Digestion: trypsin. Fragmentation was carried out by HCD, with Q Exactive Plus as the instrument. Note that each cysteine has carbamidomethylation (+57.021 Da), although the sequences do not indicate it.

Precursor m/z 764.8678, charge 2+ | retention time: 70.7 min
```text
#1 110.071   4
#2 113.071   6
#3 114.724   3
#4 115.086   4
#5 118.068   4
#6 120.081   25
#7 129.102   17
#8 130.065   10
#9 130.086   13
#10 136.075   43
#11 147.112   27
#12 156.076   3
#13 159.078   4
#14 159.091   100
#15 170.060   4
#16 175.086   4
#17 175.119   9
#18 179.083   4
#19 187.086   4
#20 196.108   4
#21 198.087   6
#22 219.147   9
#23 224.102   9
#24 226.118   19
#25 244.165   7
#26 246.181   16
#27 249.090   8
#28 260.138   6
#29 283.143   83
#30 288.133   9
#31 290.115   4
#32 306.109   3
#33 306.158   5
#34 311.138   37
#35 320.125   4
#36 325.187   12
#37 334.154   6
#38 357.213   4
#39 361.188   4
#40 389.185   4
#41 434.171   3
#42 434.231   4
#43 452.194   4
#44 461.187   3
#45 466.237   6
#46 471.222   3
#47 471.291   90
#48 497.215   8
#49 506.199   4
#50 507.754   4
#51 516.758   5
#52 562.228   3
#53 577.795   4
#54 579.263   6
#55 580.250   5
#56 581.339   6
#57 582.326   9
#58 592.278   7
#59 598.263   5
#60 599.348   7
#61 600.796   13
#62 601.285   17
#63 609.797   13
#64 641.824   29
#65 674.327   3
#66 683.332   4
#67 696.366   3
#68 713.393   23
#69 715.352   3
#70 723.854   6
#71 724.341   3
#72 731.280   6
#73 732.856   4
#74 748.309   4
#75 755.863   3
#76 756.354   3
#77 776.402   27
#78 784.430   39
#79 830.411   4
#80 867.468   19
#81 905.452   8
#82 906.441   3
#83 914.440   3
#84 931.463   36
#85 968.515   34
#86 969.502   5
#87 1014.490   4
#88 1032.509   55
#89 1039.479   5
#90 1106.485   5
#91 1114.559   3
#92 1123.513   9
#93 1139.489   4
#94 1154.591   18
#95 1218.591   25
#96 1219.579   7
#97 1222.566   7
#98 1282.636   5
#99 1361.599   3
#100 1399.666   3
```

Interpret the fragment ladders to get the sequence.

From precursor m/z 764.8678 and charge 2+, the neutral mass comes to 1527.721 Da.

The y ions, taken from the C-terminus, build up from water plus a proton (19.018):
y1 147.112: +128.094 = K
y2 246.181: +99.069 = V
y4 471.291: +225.110 = a gap (could be P + Q, in either order)
y5 599.348: +128.057 = Q
y6 713.393: +114.045 = N
y7 784.430: +71.037 = A
y8 931.463: +147.033 = M(+15.99)
y9 1032.509: +101.046 = T
y10 1218.591: +186.082 = W
What is left from the last y ion to MH+: 310.14 = a gap (could be F + Y, in either order)

In the b series, reading runs from the N-terminus and begins at a proton (1.007):
b2 311.138: +310.131 = a gap (could be F + Y, in either order)
b3 497.215: +186.077 = W
b4 598.263: +101.048 = T

Sequence with mass gaps: [gap 310.131]WTM[Oxidation]ANQ[gap 225.110]VK.

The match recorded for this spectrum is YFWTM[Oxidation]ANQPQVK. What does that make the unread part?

310.131 = YF (calculated 310.132)
225.110 = PQ (calculated 225.111)
Calculated mass 1527.718 Da; observed 1527.721 Da.

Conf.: 99%
Annotated peaks:
| m/z | ion |
|---|---|
| 120.081 | imm F |
| 129.102 | y1-H2O |
| 130.086 | y1-NH3 |
| 136.075 | imm Y |
| 147.112 | y1 |
| 159.091 | imm W |
| 226.118 | int(QP) |
| 246.181 | y2 |
| 249.090 | int(TM[Oxidation]) |
| 260.138 | int(WT-CO) |
| 283.143 | a2 |
| 288.133 | int(WT) |
| 306.158 | int(FW-CO) |
| 311.138 | b2 |
| 320.125 | int(TM[Oxidation]A) |
| 325.187 | int(PQV) |
| 334.154 | int(FW) |
| 357.213 | y3-NH3 |
| 434.171 | int(TM[Oxidation]AN) |
| 466.237 | y8^2 |
| 471.291 | y4 |
| 497.215 | b3 |
| 507.754 | y9-H2O^2 |
| 516.758 | y9^2 |
| 577.795 | y10-CH4SO^2 |
| 580.250 | b4-H2O |
| 582.326 | y5-NH3 |
| 598.263 | b4 |
| 599.348 | y5 |
| 600.796 | y10-H2O^2 |
| 601.285 | y10-NH3^2 |
| 609.797 | y10^2 |
| 674.327 | y11-H2O^2 |
| 683.332 | y11^2 |
| 696.366 | y6-NH3 |
| 713.393 | y6 |
| 755.863 | prec-H2O^2 |
| 756.354 | prec-NH3^2 |
| 784.430 | y7 |
| 867.468 | y8-CH4SO |
| 914.440 | y8-NH3 |
| 931.463 | y8 |
| 968.515 | y9-CH4SO |
| 1032.509 | y9 |
| 1154.591 | y10-CH4SO |
| 1218.591 | y10 |